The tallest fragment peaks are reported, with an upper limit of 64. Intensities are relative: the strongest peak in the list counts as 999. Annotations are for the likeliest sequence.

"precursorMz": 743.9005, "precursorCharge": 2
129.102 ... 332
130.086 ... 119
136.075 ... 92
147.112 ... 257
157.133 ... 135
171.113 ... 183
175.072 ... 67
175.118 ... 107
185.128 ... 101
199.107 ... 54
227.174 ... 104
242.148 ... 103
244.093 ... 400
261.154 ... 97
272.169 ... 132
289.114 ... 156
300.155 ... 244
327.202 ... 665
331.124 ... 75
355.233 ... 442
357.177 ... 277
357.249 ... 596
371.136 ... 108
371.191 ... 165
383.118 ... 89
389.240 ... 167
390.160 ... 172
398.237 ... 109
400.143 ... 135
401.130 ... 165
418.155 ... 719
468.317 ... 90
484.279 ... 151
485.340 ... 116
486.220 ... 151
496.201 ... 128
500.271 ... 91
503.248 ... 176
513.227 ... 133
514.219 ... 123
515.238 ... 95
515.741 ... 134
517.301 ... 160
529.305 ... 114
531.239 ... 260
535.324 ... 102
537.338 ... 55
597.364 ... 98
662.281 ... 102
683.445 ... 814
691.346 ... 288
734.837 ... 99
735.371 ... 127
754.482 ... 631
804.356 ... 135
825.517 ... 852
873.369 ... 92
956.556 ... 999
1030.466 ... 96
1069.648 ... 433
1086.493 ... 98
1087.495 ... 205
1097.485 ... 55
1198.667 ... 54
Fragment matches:
147.112: y1
357.249: y3
485.340: y4
683.445: y6
754.482: y7
825.517: y8
956.556: y9
1069.648: y10
535.324: y10(2+)
1198.667: y11
175.072: b2
289.114: b3
418.155: b4
531.239: b5
662.281: b6
804.356: b8
129.102: y1-H2O
130.086: y1-NH3
468.317: y4-NH3
400.143: b4-H2O
401.130: b4-NH3
513.227: b5-H2O
514.219: b5-NH3
390.160: a4
503.248: a5
171.113: int PT-CO
199.107: int PT
244.093: int NE
327.202: int PTK
331.124: int SNE
357.177: int NEL
398.237: int APTK
537.338: int PTKPL
Likeliest peptide: SSNELMAAPTKPLK (99%)
Molecular formula: C64H111N17O21S | Bonds covered: 10 of 13 | Residues whose order the peaks leave open: P9-T10, P12-L13

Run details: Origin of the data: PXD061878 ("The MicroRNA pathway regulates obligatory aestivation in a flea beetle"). Sampled organism(s): Psylliodes chrysocephalus. The proteins underwent trypsin digestion. Acquisition: HCD on Q Exactive.